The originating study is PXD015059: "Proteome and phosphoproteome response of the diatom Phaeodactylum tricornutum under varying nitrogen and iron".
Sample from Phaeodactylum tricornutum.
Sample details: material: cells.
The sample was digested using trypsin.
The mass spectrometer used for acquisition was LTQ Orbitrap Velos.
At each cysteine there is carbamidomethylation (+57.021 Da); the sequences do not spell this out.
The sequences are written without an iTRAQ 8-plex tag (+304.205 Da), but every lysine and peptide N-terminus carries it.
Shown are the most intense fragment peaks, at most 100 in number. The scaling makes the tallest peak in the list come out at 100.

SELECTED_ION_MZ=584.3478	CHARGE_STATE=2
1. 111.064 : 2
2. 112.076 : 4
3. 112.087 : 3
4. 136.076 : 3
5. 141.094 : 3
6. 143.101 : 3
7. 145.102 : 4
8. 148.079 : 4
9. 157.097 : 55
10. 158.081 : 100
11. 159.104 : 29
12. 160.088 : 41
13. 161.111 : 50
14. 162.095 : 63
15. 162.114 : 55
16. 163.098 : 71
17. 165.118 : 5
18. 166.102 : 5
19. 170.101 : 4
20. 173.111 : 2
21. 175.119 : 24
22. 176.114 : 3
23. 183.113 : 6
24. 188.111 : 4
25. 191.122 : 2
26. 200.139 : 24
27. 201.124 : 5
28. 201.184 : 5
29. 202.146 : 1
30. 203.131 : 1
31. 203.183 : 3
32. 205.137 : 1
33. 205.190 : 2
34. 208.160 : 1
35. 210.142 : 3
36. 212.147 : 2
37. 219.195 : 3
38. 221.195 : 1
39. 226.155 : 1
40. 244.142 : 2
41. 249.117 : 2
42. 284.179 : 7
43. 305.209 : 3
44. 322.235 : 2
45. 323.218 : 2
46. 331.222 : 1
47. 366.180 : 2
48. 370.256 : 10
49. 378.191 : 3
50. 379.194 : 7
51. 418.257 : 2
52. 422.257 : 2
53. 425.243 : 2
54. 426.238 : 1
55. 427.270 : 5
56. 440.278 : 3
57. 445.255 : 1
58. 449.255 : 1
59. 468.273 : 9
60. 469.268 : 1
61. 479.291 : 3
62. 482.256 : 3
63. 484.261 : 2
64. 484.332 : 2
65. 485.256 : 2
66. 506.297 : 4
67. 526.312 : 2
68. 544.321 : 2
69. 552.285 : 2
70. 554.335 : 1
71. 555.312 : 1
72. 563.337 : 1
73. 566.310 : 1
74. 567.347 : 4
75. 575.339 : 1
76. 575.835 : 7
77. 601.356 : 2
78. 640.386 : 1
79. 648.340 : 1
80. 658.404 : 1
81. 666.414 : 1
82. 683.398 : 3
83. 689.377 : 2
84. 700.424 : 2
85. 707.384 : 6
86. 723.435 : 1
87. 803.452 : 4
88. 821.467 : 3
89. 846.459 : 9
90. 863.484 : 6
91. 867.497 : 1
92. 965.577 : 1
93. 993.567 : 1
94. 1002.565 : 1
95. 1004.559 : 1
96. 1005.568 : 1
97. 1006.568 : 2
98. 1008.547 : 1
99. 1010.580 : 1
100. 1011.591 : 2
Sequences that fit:
  YVVGNRR [90%]
PTMs: only the fixed ones; Elemental formula: C44[13C]7H86N17[15N]O13; Share of listed intensity explained: 9%; Backbone bonds with an ion: 6 of 6; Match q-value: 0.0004; Observed mass: 1166.681 Da; Order not shown by the fragments: none
Interpreted peaks: {"immonium R-17": 112.087, "immonium Y": 136.076, "y1": 175.119, "y2": 331.222, "a1": 440.278, "y3": 445.255, "b1": 468.273, "y4-17": 485.256, "b2": 567.347, "precursor-18^2": 575.339, "precursor-17^2": 575.835, "y5": 601.356, "b3": 666.414, "y6-17": 683.398, "y6": 700.424, "b4": 723.435, "b6": 993.567}